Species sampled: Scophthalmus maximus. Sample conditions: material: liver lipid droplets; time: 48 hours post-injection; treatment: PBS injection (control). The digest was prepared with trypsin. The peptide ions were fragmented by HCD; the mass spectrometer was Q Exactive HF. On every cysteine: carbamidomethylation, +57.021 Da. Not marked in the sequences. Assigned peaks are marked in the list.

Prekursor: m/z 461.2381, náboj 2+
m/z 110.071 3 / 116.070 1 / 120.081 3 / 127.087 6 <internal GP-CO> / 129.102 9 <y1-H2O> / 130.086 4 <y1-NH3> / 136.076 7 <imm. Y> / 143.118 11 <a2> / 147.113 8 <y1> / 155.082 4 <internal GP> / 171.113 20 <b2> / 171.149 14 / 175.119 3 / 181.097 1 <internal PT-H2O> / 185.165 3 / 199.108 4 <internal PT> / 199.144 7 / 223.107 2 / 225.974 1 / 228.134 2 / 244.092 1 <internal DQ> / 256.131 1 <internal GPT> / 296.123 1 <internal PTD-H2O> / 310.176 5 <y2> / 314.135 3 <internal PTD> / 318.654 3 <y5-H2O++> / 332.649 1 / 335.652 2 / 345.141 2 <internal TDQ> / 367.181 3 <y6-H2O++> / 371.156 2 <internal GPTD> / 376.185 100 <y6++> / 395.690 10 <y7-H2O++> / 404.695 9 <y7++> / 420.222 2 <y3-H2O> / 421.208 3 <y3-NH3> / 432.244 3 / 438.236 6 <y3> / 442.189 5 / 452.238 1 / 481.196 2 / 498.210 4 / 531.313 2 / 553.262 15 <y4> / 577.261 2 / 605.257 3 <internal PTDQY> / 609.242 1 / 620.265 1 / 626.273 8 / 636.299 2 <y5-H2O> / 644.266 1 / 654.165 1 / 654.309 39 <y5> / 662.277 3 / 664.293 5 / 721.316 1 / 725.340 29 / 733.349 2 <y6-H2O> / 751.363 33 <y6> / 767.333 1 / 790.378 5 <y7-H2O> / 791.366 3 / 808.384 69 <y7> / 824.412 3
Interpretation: LGPTDQYK (near certain, 99%)
PTMs: none
Formula: C41H64N10O14
Precursor mass error: +1.4 ppm
Bonds covered: 7 of 7
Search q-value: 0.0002